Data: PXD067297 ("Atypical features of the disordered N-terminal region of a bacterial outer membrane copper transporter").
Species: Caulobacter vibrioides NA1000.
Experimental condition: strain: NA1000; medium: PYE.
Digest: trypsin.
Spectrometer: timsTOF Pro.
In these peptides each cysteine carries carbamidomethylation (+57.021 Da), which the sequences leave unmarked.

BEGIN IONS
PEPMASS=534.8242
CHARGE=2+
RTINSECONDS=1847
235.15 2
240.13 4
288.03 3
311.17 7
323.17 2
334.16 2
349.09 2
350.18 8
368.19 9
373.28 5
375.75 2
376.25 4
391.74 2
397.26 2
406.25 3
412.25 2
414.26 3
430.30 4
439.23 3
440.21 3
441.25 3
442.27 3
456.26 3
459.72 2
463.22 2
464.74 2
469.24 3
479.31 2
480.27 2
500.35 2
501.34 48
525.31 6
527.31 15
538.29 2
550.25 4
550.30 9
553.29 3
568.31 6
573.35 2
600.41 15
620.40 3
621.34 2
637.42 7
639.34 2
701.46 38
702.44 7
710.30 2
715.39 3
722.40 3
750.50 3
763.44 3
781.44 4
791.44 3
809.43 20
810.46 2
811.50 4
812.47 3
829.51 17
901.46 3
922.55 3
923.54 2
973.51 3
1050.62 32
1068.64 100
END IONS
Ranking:
* (-17.03)-QKQTVAGLLK	99%
PTMs: cyclisation to pyroglutamate on the N-terminus; Calculated mass: 1067.6339 Da; Error: -0.0 ppm; Explained intensity: 62%; Bonds covered: 7 of 9; Protein: Multicopper oxidase PcoA (CCNA_01015, A0A0H3C598); Position in protein: 199-208; Observed mass: 1067.634 Da
Interpreted peaks:
240.13: b2
311.17: b6-H2O++
350.18: b3-H2O
368.19: b3
373.28: y3
406.25: y8-H2O++
430.30: y4
441.25: a4
469.24: b4
479.31: y9++
501.34: y5
550.30: b5-H2O
568.31: b5
600.41: y6
621.34: b6-H2O
639.34: b6
701.46: y7
791.44: b8-H2O
811.50: y8-H2O
812.47: y8-NH3
829.51: y8
1068.64: parent